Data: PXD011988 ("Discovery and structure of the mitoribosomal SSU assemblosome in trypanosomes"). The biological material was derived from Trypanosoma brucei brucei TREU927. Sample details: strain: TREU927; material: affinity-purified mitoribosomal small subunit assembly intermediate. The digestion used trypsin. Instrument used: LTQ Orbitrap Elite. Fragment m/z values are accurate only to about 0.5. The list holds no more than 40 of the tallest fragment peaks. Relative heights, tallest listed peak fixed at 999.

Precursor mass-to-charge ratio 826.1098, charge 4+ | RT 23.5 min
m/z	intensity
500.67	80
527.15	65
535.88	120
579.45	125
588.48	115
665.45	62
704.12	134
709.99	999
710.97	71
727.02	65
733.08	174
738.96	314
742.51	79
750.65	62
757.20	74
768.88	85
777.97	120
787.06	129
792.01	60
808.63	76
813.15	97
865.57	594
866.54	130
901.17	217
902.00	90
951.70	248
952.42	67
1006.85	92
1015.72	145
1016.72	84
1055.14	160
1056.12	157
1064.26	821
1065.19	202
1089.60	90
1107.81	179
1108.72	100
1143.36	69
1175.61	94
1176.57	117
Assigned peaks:
y16++	865.57
y17++ +A	901.17
y18++ +T	951.70
y20++ +GA	1015.72
y21++ +P	1064.26
y21+++	709.99
y22+++ +S	738.96
y23++ +A	1143.36
b12	1175.61
b12++	588.48
b14++ +PG	665.45
b17++ +ATA	787.06
b16-H2O++	742.51
b17-H2O++	777.97
y22++ or b24++	1107.81
Candidate: RSENAN(+0.98)GDATASPGATAGENPASSGDWASHMQR
Estimated confidence: 0.40
Runners-up: RSEN(+0.98)ANGDATASPGATAGENPASSGDWASHMQR [0.10]; R(+0.98)SENANGDATASPGATAGENPASSGDWASHMQR [0.05]
Same sequence; the site is what is uncertain.